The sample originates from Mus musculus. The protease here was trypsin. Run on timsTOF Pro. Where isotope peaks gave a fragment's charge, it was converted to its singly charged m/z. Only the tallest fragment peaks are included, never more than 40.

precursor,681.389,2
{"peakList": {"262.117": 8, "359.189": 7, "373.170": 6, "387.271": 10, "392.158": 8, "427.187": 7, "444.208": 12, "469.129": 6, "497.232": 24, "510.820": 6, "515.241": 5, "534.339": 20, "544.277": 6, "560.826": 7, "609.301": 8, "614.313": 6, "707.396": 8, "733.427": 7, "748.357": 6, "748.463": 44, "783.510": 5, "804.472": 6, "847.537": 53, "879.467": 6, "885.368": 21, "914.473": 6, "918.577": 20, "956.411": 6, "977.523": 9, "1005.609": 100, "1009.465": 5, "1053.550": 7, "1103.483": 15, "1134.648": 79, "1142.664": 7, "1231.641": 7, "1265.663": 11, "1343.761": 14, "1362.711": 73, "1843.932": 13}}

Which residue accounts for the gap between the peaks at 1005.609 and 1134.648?
The observed gap, 129.039, agrees with the residue mass of glutamate (E), 129.043.

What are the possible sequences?
NLESAVK[+86.0368]FIVR, fairly high

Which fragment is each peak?
y3 (387.27) | b4-NH3 (427.19) | b4 (444.21) | b5-H2O (497.23) | b5 (515.24) | y4 (534.34) | b6 (614.31) | y5 (748.46) | y6 (847.54) | y7 (918.58) | y8 (1005.61) | y9 (1134.65)